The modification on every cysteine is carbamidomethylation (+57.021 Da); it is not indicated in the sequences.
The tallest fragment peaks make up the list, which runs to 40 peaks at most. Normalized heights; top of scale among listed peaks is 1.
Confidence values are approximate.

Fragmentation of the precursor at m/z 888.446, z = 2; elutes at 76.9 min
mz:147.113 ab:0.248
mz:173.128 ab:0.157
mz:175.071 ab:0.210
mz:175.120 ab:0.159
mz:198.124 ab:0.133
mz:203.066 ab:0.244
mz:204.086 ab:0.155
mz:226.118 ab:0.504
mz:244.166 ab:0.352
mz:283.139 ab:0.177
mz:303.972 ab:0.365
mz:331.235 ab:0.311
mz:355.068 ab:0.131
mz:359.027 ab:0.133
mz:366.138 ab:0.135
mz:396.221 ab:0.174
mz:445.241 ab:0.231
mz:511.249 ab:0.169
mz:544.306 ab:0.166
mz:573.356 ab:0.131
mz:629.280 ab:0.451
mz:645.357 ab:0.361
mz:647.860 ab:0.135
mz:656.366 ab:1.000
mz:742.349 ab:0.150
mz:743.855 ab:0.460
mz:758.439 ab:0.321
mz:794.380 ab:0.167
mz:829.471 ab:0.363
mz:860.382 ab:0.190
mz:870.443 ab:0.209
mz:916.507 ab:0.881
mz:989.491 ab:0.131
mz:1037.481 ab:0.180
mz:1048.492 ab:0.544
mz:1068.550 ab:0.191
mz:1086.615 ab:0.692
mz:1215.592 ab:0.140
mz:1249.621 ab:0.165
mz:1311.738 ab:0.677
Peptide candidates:
1) DSFDPQGLSALTVSNPK (confidence 99%)
Molecular formula: C77H122N20O28
Intensity explained: 59%
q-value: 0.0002
Protein match: Synaptojanin-1 (SYNJ1, A0A3Q1MIH5)
Organism: Bos taurus
Precursor neutral mass: 1774.877 Da
Annotation:
y1	147.113
y2	244.166
y4	445.241
y5	544.306
y6	645.357
y7	758.439
y8	829.471
y9	916.507
y11	1086.615
y13	1311.738
y13^2	656.366
b2	203.066
b8	860.382
y13-NH3^2	647.860
a2	175.071
internal PQ-CO	198.124
internal PQ	226.118
internal PQG	283.139

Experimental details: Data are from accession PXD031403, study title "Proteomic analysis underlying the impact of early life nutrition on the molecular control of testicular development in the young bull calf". In terms of species, the sample is from Bos taurus. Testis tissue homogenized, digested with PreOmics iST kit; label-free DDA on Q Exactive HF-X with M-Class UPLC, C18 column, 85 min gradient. Experimental condition: material: testes parenchyma. Digested with trypsin. Fragment ions were generated by HCD.